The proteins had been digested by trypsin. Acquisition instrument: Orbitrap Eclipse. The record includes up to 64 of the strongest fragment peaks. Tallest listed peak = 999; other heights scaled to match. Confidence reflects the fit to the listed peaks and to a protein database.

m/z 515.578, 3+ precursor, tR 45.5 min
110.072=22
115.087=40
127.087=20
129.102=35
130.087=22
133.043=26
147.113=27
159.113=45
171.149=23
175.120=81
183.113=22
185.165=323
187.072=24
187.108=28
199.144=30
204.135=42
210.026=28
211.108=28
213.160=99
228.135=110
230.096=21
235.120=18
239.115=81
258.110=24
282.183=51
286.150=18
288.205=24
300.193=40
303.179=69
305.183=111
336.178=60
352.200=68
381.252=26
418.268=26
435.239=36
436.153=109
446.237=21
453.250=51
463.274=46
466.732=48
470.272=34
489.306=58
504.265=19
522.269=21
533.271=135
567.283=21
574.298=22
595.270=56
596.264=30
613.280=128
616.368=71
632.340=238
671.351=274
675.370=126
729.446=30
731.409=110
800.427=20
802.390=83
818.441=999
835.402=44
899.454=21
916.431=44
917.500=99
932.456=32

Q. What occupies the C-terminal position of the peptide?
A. K (lysine).

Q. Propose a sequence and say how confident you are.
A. THLTC(cam)PC(cam)GEAITGK
Reliability: 0.99
Not ruled out: none found

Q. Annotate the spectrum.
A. 147.11 = y1 +K, 204.14 = y2 +G, 305.18 = y3 +T, 418.27 = y4 +I, 489.31 = y5 +A, 675.37 = y7 +GE, 835.40 = y8 +C(cam), 932.46 = y9 +P, 466.73 = y9²⁺, 239.12 = b2 +TH, 352.20 = b3 +L, 453.25 = b4 +T, 613.28 = b5 +C(cam), 129.10 = y1-H2O, 130.09 = y1-NH3, 187.11 = y2-NH3, 435.24 = b4-H2O, 595.27 = b5-H2O, 258.11 = GEA internal, 110.07 = H immonium, 133.04 = C(cam) immonium
Looks chimeric with: IVSVVTEQR, charge 2, m/z 515.80; its peaks: 175.12 = y1, 213.16 = b2, 300.19 = b3, 303.18 = y2, 533.27 = y4, 632.34 = y5, 731.41 = y6, 818.44 = y7